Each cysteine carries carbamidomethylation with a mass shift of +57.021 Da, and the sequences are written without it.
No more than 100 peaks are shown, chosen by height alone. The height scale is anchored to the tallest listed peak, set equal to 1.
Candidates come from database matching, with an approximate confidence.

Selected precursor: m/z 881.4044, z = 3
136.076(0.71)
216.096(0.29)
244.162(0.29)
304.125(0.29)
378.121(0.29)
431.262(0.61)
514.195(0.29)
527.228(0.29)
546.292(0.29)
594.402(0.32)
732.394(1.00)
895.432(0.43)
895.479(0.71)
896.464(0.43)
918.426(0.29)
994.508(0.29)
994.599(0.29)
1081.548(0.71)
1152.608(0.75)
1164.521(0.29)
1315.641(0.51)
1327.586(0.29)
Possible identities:
- QFNTGSQTADNYYASVYSVDQGVK [90%]
Calculated monoisotopic mass: 2641.1932 Da; Bonds covered: 7 of 23; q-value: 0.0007; Measured neutral mass: 2641.191 Da
Peak annotations: 732.394 y7; 1152.608 y11; 136.076 immonium Y; 1081.548 y10; 431.262 y4; 1315.641 y12; 994.508 y9; 546.292 y5

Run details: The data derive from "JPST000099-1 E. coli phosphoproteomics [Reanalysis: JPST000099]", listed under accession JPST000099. Material from Escherichia coli was analysed. Sample details: extract: phosphopeptide enrichment. Proteolytic enzyme: trypsin. MS instrument: TripleTOF 5600.